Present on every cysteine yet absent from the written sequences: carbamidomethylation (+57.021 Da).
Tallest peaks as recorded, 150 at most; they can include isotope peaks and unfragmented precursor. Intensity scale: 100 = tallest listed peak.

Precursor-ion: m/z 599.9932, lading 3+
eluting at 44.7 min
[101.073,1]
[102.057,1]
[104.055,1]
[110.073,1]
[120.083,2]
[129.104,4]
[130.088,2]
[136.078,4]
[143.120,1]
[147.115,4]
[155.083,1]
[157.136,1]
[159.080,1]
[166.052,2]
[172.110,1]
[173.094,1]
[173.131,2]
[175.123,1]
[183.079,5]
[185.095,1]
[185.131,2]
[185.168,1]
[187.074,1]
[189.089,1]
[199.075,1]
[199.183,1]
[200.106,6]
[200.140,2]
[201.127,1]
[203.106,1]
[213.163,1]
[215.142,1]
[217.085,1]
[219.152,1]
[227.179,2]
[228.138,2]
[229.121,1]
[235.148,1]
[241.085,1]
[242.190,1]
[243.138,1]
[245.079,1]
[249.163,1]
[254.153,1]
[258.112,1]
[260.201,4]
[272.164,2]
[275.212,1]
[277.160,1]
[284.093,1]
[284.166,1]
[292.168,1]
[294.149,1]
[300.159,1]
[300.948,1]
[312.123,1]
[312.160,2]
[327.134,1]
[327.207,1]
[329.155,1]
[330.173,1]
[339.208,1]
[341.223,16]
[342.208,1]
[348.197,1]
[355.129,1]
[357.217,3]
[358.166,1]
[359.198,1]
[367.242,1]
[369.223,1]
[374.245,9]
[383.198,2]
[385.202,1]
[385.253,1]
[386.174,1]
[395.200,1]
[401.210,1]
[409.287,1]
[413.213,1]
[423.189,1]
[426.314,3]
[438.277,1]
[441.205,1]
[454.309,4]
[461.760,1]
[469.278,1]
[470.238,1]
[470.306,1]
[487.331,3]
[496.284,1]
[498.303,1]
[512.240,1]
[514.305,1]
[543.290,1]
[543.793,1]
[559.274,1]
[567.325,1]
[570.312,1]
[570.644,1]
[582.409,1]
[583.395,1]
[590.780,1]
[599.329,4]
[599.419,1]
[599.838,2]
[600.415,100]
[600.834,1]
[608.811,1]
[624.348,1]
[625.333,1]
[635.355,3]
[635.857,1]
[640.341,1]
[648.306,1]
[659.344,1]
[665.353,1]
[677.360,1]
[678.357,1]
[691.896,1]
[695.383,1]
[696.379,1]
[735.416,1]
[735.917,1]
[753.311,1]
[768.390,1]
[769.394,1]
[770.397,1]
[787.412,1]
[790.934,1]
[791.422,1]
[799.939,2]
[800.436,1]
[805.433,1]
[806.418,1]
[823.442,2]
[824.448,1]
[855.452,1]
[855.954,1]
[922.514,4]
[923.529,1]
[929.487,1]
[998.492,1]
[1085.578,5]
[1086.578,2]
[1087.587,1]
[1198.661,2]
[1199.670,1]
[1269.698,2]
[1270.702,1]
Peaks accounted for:
101.07,imm Q
102.06,imm E
129.10,y1-H2O
130.09,y1-NH3
136.08,imm Y
147.12,y1
172.11,a2
183.08,b2-NH3
200.11,b2
254.15,int. SIA-H2O
272.16,int. SIA
275.21,y2
284.17,y4 2+
312.12,b3-NH3
312.16,int. ESI-H2O
329.16,b3
330.17,int. ESI
348.20,y5 2+
385.25,int. SIAL
386.17,int. QQE
401.21,int. ESIA
438.28,y3
461.76,y7 2+
512.24,b5-NH3
543.29,y8 2+
543.79,y8 2+ iso1
567.33,y4
635.36,y10 2+
635.86,y10 2+ iso1
678.36,y5-NH3
691.90,y11 2+
695.38,y5
735.42,y12 2+
735.92,y12 2+ iso1
790.93,y13-H2O 2+
791.42,y13-NH3 2+
799.94,y13 2+
800.44,y13 2+ iso1
805.43,y6-H2O
806.42,y6-NH3
823.44,y6
824.45,y6 iso1
855.45,y14-NH3 2+
855.95,y14-NH3 2+ iso1
922.51,y7
1085.58,y8
1086.58,y8 iso1
1087.59,y8 iso2
1198.66,y9
1199.67,y9 iso1
1269.70,y10
1270.70,y10 iso1
Peptide: AQESIALYVQQEYKK (99%)
PTMs: none
Formula: C81H128N20O26
Calculated monoisotopic mass: 1796.9309 Da
Backbone bonds with an ion: 13 of 14
Neutral mass: 1796.958 Da
Order not shown by the fragments: A1-Q2

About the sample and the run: Sample conditions: material: bacterial cells; medium: meat simulation medium; time: exponential growth phase. Proteolysis: trypsin. Instrument used: Q Exactive HF-X. Fragmentation used: HCD.